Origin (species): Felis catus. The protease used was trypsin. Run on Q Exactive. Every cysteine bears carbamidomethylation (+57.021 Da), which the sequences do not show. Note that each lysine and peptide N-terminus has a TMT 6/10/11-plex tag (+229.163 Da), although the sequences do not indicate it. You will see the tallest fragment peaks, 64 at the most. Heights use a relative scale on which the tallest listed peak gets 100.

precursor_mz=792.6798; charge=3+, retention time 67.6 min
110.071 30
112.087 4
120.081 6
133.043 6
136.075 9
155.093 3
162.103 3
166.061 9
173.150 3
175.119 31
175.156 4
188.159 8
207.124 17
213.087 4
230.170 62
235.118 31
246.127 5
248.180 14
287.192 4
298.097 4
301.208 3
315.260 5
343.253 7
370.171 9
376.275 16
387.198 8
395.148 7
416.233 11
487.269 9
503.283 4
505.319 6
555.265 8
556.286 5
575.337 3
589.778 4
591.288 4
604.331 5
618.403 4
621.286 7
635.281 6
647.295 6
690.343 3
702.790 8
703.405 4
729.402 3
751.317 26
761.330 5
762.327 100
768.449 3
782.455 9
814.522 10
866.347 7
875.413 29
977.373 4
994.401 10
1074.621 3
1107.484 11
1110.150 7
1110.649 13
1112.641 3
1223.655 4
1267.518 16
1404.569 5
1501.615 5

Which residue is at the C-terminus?
Arginine (R)

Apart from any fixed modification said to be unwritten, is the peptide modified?
Negative.

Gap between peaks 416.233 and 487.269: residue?
The match is alanine (A): gap 71.036, residue mass 71.037.

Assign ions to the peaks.
imm H at 110.071, imm R-NH3 at 112.087, imm F at 120.081, imm C(cam) at 133.043, y1 at 175.119, int PH-CO at 207.124, int PD at 213.087, whole tag at 230.170, int PH at 235.118, b1 at 287.192, int HC at 298.097, y3-NH3 at 370.171, y3 at 387.198, int PHC at 395.148, b2 at 416.233, b3 at 487.269, b8++ at 555.265, y5 at 591.288, b9++ at 635.281, b4 at 647.295, y11++ at 702.790, y6 at 751.317, b5 at 762.327, y7 at 866.347, b6 at 875.413, y8-NH3 at 977.373, y8 at 994.401, y9 at 1107.484, y10 at 1267.518, y11 at 1404.569, y12 at 1501.615

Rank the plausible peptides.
{"GEACDIPHCIQDCGFPDR": 0.99}

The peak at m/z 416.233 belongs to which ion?
The identity of the m/z 416.233 peak is b2: the first 2 residues (GE), charge 1+.

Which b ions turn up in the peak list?
b1, b2, b3, b4, b5, b6, b8 and b9.

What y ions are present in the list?
y1, y3, y5, y6, y7, y8, y9, y10, y11 and y12.